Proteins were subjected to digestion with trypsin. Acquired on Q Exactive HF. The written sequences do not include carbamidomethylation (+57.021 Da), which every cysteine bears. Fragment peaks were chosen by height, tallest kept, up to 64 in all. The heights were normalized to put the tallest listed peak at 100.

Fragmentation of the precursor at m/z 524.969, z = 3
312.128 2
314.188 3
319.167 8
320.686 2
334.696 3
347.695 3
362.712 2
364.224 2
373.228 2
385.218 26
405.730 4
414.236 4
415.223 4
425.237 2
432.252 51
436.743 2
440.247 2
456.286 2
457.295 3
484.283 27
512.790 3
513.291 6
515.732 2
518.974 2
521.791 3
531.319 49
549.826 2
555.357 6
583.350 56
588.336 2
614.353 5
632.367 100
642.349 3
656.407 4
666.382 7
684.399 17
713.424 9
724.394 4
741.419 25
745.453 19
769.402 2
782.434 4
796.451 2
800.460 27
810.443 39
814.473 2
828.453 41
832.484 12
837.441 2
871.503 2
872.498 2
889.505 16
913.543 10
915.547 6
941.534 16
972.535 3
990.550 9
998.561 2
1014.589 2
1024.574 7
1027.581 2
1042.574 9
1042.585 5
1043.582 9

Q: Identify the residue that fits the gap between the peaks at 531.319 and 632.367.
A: The two peaks differ by 101.048; this matches threonine (T), residue mass 101.048.

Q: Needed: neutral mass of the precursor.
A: 1571.885 Da, found by subtracting 1.00728 from the m/z and multiplying the difference by 3.

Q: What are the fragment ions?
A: y3 319.167, y7-H2O^2 364.224, y7^2 373.228, b3 385.218, b8-H2O^2 405.730, y4-H2O 414.236, y4-NH3 415.223, y4 432.252, y9-NH3^2 436.743, a4 456.286, b4 484.283, b10-H2O^2 512.790, p-H2O^3 518.974, b10^2 521.791, y5 531.319, a5 555.357, b5 583.350, y6-H2O 614.353, y6 632.367, a6 656.407, b6-H2O 666.382, b6 684.399, a7 713.424, b7-NH3 724.394, b7 741.419, y7 745.453, a8 800.460, b8-H2O 810.443, y8-H2O 814.473, b8 828.453, y8 832.484, y9-H2O 871.503, y9 889.505, a9 913.543, b9 941.534, y10-H2O 972.535, y10 990.550, a10 1014.589, b10-H2O 1024.574, b10 1042.585

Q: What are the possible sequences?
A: RLDVVTGSLTVLSGR
P(correct): 99%
Lower-ranked matches: n/a